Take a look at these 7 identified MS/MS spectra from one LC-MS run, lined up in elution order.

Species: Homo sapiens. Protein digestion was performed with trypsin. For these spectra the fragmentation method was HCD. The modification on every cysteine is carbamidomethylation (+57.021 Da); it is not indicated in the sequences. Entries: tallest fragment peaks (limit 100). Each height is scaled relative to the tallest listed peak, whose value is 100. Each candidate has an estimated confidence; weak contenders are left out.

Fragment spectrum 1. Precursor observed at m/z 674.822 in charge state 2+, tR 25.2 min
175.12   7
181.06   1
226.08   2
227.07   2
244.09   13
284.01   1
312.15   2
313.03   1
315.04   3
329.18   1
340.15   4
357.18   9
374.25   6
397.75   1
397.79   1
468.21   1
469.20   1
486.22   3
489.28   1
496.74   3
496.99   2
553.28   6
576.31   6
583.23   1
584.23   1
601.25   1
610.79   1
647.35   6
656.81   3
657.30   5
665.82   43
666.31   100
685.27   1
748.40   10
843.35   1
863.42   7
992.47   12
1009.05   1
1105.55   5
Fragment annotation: 175.12 (y1 +R) | 374.25 (y3 +AK) | 489.28 (y4 +D) | 576.31 (y5 +S) | 647.35 (y6 +A) | 748.40 (y7 +T) | 863.42 (y8 +D) | 992.47 (y9 +E) | 496.74 (y9++) | 1105.55 (y10 +I) | 553.28 (y10++) | 610.79 (y11++ +D) | 244.09 (b2 +QD) | 357.18 (b3 +I) | 486.22 (b4 +E) | 601.25 (b5 +D) | 226.08 (b2-H2O) | 227.07 (b2-NH3) | 340.15 (b3-NH3) | 468.21 (b4-H2O) | 469.20 (b4-NH3) | 583.23 (b5-H2O) | 584.23 (b5-NH3) | 685.27 (b6-NH3) | 329.18 (a3) | 665.82 (precursor-H2O++) | 666.31 (precursor-NH3++)
ID: QDIEDTASDAKR (99%)
Cleavages seen: 10 of 11
Stretches of unproven order: A10-K11

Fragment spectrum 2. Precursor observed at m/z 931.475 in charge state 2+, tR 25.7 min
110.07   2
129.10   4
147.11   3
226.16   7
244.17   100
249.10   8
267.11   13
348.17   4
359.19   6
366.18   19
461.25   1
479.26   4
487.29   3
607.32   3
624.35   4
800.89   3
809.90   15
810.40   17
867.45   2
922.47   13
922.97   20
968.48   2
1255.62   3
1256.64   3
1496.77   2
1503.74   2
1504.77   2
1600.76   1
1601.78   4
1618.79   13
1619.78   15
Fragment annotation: 147.11 (y1 +K) | 244.17 (y2 +P) | 359.19 (y3 +D) | 487.29 (y4 +K) | 624.35 (y5 +H) | 968.48 (y8 +SQE) | 1255.62 (y11 +SSL) | 1496.77 (y13 +LQ) | 267.11 (b2 +EH) | 366.18 (b3 +V) | 479.26 (b4 +L) | 607.32 (b5 +Q) | 1618.79 (b14) | 809.90 (b14++) | 129.10 (y1-H2O) | 226.16 (y2-H2O) | 249.10 (b2-H2O) | 348.17 (b3-H2O) | 461.25 (b4-H2O) | 1600.76 (b14-H2O) | 800.89 (b14-H2O++) | 922.47 (precursor-H2O++) | 110.07 (immonium H) | 810.40 (b14++ isotope) | 922.97 (precursor-H2O++ isotope) | 1619.78 (b14 isotope)
ID: EHVLQSSLSQEHKDPK (99%)
Cleavages seen: 10 of 15
Stretches of unproven order: E1-H2, S6-L8, S9-E11

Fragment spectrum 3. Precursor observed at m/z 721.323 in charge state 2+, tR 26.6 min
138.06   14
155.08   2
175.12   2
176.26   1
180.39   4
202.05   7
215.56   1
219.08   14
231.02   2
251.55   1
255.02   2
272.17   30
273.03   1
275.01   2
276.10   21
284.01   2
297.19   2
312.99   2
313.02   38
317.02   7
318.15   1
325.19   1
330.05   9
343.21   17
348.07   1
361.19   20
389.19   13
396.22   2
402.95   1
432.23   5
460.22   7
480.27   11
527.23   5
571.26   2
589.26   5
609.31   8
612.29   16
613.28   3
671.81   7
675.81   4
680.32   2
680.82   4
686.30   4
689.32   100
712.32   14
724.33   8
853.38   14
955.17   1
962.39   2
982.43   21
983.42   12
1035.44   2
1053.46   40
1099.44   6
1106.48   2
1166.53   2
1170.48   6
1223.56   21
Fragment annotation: 175.12 (y1 +R) | 272.17 (y2 +P) | 343.21 (y3 +A) | 480.27 (y4 +H) | 609.31 (y5 +E) | 724.33 (y6 +D) | 853.38 (y7 +E) | 982.43 (y8 +E) | 1053.46 (y9 +A) | 527.23 (y9++) | 1166.53 (y10 +L) | 1223.56 (y11 +G) | 612.29 (y11++) | 219.08 (b2 +AM(ox)) | 276.10 (b3 +G) | 389.19 (b4 +L) | 460.22 (b5 +A) | 589.26 (b6 +E) | 962.39 (b9 +EDE) | 1099.44 (b10 +H) | 1170.48 (b11 +A) | 1035.44 (y9-H2O) | 155.08 (b2-CH4SO) | 325.19 (b4-CH4SO) | 396.22 (b5-CH4SO) | 571.26 (b6-H2O) | 1106.48 (b11-CH4SO) | 361.19 (a4) | 432.23 (a5) | 689.32 (precursor-CH4SO++) | 712.32 (precursor-H2O++) | 318.15 (internal-M(ox)GL)
ID: AM(ox)GLAEEDEHAPR (99%)
Cleavages seen: 11 of 12
Stretches of unproven order: A1-M2

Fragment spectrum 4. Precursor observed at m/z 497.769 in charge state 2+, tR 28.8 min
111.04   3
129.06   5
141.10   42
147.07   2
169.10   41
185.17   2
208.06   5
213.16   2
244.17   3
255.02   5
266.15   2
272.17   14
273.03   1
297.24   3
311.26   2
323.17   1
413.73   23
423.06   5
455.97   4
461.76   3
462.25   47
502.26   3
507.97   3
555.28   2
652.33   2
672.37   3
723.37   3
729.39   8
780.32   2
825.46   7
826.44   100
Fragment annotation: 272.17 (y2 +PR) | 502.26 (y4 +TQ(deam)) | 672.37 (y6 +GL) | 729.39 (y7 +G) | 826.44 (y8 +P) | 413.73 (y8++) | 462.25 (y9++ +P) | 169.10 (b2 +AP) | 266.15 (b3 +P) | 323.17 (b4 +G) | 723.37 (b8) | 141.10 (a2) | 555.28 (internal-PGGLTQ(deam))
ID: APPGGLTQ(deam)PR (99%)
Cleavages seen: 6 of 9
Stretches of unproven order: G5-L6, T7-Q8, P9-R10

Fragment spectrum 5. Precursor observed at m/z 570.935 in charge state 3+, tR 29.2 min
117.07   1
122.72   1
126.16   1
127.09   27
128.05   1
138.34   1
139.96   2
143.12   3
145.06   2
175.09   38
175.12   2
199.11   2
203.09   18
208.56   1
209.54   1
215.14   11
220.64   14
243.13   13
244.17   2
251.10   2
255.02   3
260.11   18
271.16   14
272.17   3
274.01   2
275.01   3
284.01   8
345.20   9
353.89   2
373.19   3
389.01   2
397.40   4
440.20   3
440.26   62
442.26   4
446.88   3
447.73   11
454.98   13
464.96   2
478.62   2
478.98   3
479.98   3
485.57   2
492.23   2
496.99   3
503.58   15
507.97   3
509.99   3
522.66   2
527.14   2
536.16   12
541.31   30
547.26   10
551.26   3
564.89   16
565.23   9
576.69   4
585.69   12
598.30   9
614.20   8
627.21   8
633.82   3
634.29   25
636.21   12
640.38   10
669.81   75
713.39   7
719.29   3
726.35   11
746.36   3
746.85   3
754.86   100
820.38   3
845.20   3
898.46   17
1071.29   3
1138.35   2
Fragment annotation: 175.12 (y1 +R) | 447.73 (y7++) | 634.29 (y10++ +EED) | 669.81 (y11++ +A) | 726.35 (y12++ +L) | 754.86 (y13++ +G) | 503.58 (y13+++) | 820.38 (y14++ +M) | 547.26 (y14+++) | 203.09 (b2 +AM) | 260.11 (b3 +G) | 373.19 (b4 +L) | 175.09 (a2) | 345.20 (a4)
ID: AMGLAEEDEHAPRER (99%)
Cleavages seen: 7 of 14
Stretches of unproven order: E6-D8, E9-E14

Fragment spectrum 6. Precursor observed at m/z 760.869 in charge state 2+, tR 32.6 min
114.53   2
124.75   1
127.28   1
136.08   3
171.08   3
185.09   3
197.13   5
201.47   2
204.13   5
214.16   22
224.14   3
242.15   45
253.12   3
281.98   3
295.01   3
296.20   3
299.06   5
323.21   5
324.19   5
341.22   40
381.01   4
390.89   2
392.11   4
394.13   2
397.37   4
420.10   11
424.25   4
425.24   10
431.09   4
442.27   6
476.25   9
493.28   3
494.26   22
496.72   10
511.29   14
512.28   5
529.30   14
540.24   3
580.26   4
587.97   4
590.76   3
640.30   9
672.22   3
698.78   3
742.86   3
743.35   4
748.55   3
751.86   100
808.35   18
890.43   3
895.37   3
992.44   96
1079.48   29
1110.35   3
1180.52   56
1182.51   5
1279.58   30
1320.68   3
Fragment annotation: 204.13 (y2 +GK) | 580.26 (y6) | 808.35 (y8 +PM) | 992.44 (y10 +PS) | 496.72 (y10++) | 1079.48 (y11 +S) | 540.24 (y11++) | 1180.52 (y12 +T) | 590.76 (y12++) | 1279.58 (y13 +V) | 640.30 (y13++) | 242.15 (b2 +QL) | 341.22 (b3 +V) | 442.27 (b4 +T) | 529.30 (b5 +S) | 224.14 (b2-H2O) | 323.21 (b3-H2O) | 324.19 (b3-NH3) | 424.25 (b4-H2O) | 425.24 (b4-NH3) | 511.29 (b5-H2O) | 512.28 (b5-NH3) | 214.16 (a2) | 751.86 (precursor-H2O++) | 185.09 (internal-SP)
ID: QLVTSPSPMSSSDGK (99%)
Cleavages seen: 7 of 14
Stretches of unproven order: Q1-L2, P6-S7, P8-M9, S10-D13, G14-K15

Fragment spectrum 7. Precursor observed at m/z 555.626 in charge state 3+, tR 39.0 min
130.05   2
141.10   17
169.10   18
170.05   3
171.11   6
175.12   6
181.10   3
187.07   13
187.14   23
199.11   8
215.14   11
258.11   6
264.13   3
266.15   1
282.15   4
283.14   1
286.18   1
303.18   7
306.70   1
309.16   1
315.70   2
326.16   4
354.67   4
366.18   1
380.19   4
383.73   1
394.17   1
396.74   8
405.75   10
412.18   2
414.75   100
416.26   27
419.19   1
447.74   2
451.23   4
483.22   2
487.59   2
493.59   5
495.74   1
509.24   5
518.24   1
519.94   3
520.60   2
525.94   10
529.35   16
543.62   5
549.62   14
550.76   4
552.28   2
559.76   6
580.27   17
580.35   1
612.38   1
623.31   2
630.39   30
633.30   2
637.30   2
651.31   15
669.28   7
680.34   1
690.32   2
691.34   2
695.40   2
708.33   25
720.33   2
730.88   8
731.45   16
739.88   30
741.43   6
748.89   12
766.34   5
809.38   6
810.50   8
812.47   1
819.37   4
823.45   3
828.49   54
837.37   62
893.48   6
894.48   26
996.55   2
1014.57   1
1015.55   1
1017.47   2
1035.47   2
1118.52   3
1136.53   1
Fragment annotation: 175.12 (y1 +R) | 303.18 (y2 +Q) | 416.26 (y3 +L) | 529.35 (y4 +L) | 630.39 (y5 +T) | 315.70 (y5++) | 828.49 (y7 +PT) | 414.75 (y7++) | 1014.57 (y9 +GE) | 748.89 (y15++) | 169.10 (b2 +AP) | 266.15 (b3 +P) | 380.19 (b5 +GG) | 451.23 (b6 +A) | 580.27 (b7 +E) | 651.31 (b8 +A) | 708.33 (b9 +G) | 837.37 (b10 +E) | 1035.47 (b12 +PT) | 1136.53 (b13 +T) | 612.38 (y5-H2O) | 306.70 (y5-H2O++) | 405.75 (y7-H2O++) | 996.55 (y9-H2O) | 739.88 (y15-H2O++) | 633.30 (b8-H2O) | 690.32 (b9-H2O) | 819.37 (b10-H2O) | 1017.47 (b12-H2O) | 141.10 (a2) | 552.28 (a7) | 623.31 (a8) | 680.34 (a9) | 809.38 (a10) | 549.62 (precursor-H2O+++) | 171.11 (internal-PT-CO) | 181.10 (internal-PT-H2O) | 187.07 (internal-GE) | 187.14 (internal-TL-CO) | 199.11 (internal-PT) | 215.14 (internal-TL) | 258.11 (internal-GAE) | 283.14 (internal-PGGA) | 309.16 (internal-PPGG) | 412.18 (internal-PGGAE) | 483.22 (internal-PGGAEA) | 509.24 (internal-PPGGAE)
ID: APPGGAEAGEPTTLLQR (95%)
Cleavages seen: 13 of 16
Stretches of unproven order: A1-P2, P11-T12